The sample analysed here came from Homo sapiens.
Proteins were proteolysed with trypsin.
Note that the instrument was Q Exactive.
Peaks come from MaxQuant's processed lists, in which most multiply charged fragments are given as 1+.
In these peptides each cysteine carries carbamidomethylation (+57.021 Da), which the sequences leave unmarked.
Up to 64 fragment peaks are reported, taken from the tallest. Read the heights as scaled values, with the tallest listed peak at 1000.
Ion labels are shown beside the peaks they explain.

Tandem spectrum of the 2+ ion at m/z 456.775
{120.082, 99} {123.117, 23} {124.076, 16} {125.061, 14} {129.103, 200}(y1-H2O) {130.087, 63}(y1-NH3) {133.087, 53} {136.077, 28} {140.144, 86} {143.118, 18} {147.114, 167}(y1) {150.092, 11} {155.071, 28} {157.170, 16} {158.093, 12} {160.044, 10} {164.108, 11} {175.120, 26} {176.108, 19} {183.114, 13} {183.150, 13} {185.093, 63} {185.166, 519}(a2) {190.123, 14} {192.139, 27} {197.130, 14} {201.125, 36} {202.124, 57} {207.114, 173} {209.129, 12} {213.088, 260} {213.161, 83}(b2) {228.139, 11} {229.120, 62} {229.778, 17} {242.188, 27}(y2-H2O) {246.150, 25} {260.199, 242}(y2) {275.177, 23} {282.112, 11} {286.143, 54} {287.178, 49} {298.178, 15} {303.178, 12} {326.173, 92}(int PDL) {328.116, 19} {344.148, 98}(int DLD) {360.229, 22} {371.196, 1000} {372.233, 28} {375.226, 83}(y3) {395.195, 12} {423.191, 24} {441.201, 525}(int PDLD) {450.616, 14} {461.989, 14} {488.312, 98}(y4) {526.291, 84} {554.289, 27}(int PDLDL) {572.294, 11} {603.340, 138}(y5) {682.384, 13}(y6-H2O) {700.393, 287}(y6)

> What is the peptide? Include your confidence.
1. IVPDLDLK: 99%

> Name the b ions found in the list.
b2.

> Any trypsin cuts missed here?
Missed sites: 0.